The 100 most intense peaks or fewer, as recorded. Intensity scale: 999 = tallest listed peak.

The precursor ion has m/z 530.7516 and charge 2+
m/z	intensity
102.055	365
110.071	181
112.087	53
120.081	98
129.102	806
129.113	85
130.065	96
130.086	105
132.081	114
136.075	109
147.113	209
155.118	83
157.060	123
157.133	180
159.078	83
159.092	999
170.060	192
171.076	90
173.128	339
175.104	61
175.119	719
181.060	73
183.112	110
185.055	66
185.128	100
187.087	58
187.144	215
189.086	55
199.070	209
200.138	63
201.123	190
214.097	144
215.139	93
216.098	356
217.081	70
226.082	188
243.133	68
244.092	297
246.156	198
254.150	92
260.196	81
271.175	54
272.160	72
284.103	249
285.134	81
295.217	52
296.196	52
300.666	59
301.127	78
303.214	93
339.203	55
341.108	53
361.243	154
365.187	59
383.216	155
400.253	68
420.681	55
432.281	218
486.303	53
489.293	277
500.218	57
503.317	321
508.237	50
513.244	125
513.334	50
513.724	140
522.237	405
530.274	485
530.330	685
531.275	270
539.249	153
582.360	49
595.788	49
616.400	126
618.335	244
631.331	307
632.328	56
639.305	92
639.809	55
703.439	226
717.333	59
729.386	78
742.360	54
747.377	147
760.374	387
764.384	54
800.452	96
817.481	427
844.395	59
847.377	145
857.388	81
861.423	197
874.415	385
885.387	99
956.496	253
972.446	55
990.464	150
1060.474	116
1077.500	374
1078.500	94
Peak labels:
* 175.119 = y1 +R
* 246.156 = y2 +A
* 383.216 = y3 +H
* 631.331 = y5 +TF
* 760.374 = y6 +E
* 874.415 = y7 +N
* 301.127 = b2 +WN
* 742.360 = y6-H2O
* 857.388 = y7-NH3
* 284.103 = b2-NH3
* 522.237 = parent-NH3^2+
* 102.055 = imm. E
* 110.071 = imm. H
* 112.087 = imm. R-NH3
* 120.081 = imm. F
* 129.113 = imm. R
* 159.092 = imm. W
Candidates:
1. WNETFHAR (confidence 99%)
Modified residues: none; Chemical formula: C48H65N15O13; Calculated monoisotopic mass: 1059.4886 Da; Intensity explained: 28%; Protein: ATP synthase peripheral stalk subunit d, mitochondrial (Atp5pd, Q9DCX2); Protein positions: 34-41; Organism: Mus musculus; Termini: one end was not made by the enzyme

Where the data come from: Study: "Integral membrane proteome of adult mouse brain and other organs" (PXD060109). The sample is from Mus musculus. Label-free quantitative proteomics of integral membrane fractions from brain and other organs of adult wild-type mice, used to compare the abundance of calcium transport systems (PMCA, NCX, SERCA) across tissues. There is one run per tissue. The peptides come from proteins digested with trypsin.